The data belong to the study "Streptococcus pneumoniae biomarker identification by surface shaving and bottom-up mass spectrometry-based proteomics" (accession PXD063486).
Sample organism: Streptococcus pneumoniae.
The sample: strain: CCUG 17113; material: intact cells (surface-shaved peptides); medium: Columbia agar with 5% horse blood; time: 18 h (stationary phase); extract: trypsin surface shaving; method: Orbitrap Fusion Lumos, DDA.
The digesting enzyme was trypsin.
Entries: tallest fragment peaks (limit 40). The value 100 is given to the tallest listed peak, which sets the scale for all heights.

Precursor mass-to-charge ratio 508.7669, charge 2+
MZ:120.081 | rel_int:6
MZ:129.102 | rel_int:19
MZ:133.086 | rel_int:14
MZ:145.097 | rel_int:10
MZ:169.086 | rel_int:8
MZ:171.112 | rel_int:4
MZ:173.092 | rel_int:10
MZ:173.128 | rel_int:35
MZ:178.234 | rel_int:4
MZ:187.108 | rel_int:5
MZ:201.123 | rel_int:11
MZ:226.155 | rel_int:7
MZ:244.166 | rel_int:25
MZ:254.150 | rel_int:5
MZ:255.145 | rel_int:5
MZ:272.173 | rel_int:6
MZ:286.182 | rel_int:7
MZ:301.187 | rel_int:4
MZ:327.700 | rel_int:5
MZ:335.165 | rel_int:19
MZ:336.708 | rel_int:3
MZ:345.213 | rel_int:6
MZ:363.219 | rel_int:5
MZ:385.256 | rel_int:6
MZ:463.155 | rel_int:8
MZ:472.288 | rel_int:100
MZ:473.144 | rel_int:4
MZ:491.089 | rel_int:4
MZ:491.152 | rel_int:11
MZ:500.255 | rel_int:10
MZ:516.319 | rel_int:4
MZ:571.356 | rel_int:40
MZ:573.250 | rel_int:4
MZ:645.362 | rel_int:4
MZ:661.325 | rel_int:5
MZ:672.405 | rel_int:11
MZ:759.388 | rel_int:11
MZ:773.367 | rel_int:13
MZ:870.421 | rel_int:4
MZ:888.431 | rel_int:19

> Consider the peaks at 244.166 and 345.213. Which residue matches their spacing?
The match is threonine (T): gap 101.047, residue mass 101.048.

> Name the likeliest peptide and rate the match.
KEDEAVTPK - near certain

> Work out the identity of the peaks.
244.166	y2
345.213	y3
759.388	y7
888.431	y8
573.250	b5
773.367	b7
870.421	b8
129.102	y1-H2O
226.155	y2-H2O
500.255	p-NH3²⁺

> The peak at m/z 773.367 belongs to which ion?
Identity of m/z 773.367: b7 - the first 7 residues (KEDEAVT), charge 1+.

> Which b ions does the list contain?
b5, b7 and b8.

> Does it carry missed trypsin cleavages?
Yes; the enzyme missed 1, after K1.